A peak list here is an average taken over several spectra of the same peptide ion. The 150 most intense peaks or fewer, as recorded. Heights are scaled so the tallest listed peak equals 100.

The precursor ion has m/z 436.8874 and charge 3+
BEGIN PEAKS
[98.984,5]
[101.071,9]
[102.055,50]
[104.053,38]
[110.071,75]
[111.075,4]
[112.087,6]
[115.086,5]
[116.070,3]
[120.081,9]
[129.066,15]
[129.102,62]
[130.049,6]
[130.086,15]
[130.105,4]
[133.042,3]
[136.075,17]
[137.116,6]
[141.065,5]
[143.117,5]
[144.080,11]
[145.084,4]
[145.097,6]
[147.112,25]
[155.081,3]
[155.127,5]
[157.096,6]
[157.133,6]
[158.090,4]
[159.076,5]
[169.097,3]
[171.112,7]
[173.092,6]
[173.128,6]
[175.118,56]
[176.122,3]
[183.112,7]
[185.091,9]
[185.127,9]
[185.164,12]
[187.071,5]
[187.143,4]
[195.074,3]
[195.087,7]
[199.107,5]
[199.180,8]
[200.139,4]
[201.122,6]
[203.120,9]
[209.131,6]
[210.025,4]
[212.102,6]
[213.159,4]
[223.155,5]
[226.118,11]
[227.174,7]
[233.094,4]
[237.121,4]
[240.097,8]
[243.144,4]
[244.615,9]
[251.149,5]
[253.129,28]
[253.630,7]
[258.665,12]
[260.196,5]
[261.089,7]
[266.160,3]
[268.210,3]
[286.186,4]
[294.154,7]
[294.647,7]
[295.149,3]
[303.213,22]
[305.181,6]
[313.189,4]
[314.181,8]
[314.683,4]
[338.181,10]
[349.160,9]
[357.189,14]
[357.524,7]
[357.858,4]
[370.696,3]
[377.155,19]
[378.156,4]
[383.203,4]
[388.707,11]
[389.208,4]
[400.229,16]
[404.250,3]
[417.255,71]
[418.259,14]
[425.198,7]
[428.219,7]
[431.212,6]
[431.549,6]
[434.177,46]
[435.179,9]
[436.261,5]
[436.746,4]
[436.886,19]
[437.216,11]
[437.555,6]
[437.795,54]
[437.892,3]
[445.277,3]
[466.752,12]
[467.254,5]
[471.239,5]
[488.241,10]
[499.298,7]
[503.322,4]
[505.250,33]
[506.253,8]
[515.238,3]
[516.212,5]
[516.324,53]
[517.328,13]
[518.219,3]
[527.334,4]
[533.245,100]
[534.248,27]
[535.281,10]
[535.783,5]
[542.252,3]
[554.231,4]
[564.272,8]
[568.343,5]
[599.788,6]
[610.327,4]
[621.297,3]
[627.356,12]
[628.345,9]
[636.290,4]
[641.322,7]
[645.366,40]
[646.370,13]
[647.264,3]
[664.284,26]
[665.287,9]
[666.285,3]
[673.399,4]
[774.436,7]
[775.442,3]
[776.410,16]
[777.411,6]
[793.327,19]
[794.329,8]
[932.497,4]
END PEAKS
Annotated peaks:
101.071	Imm-Q
102.055	Imm-E
104.053	Imm-M
110.071	Imm-H
111.075	Imm-H iso1
112.087	Imm-R-NH3
129.102	int GV-CO
130.105	int GV-CO iso1
157.096	int GV
158.090	y1-NH3
175.118	y1
176.122	y1 iso1
195.087	int HG
209.131	y3(2+)
212.102	a2
233.094	int ME-CO
240.097	b2
243.144	int NK
258.665	y4(2+)
261.089	int ME
286.186	y2-NH3
294.154	int HGV
303.213	y2
314.181	y5-H2O(2+)
314.683	y5-H2O(2+) iso1
349.160	a3
357.189	y9(3+)
357.524	y9(3+) iso1
357.858	y9(3+) iso2
377.155	b3
378.156	b3 iso1
388.707	y6(2+)
389.208	y6(2+) iso1
400.229	y3-NH3
417.255	y3
418.259	y3 iso1
425.198	int HGVM
431.212	prec-NH3(3+)
431.549	prec-NH3(3+) iso1
434.177	b4
435.179	b4 iso1
436.886	prec(3+)
437.216	prec(3+) iso1
437.555	prec(3+) iso2
437.892	prec(3+) iso3
466.752	y8(2+)
467.254	y8(2+) iso1
499.298	y4-NH3
505.250	a5
506.253	a5 iso1
515.238	b5-H2O
516.324	y4
517.328	y4 iso1
533.245	b5
534.248	b5 iso1
535.281	y9(2+)
535.783	y9(2+) iso1
627.356	y5-H2O
628.345	y5-NH3
636.290	a6
645.366	y5
646.370	y5 iso1
647.264	b6-NH3
664.284	b6
665.287	b6 iso1
666.285	b6 iso2
776.410	y6
777.411	y6 iso1
793.327	b7
794.329	b7 iso1
932.497	y8
Top hit: Q(-17.03)QHGVMEVNKR, 99%
Backbone bonds with an ion: 9 of 10

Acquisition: This one is from Mus musculus. Fragmentation used: HCD.